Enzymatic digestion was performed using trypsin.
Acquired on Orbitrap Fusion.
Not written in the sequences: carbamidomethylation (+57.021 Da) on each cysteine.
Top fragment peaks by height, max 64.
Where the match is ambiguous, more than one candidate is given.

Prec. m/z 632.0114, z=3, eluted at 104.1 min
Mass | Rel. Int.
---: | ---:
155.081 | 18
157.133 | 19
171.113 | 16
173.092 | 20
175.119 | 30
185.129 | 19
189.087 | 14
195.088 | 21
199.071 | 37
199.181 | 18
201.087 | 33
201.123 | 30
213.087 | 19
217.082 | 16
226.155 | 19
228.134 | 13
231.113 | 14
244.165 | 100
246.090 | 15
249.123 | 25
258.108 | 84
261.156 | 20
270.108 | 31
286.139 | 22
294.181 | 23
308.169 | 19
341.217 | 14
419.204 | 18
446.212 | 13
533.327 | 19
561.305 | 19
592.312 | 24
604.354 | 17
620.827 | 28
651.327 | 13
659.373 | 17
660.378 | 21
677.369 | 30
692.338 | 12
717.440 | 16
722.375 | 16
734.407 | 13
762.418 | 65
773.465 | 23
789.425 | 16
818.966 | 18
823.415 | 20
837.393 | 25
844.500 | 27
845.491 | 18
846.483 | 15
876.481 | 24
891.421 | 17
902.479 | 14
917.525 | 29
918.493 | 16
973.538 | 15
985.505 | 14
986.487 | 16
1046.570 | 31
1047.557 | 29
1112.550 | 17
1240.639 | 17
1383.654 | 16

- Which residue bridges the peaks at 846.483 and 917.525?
  A residue mass of 71.037, that of alanine (A), matches the observed gap of 71.042.

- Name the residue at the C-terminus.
  The residue is lysine (K).

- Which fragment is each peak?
  258.108	b3
286.139	int. DLG
308.169	int. LGH
341.217	int. GLLG
533.327	y4
592.312	y10^2
604.354	y5
620.827	y11^2
677.369	y12^2
717.440	y6
762.418	y14^2
818.966	y15^2
846.483	y7
876.481	y16^2
917.525	y8
1046.570	y9
1240.639	y11

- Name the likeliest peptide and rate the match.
  AADLGLLGHEAELAVMRK [0.99]

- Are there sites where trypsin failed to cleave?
  Yes, 1; the enzyme did not cut after R17.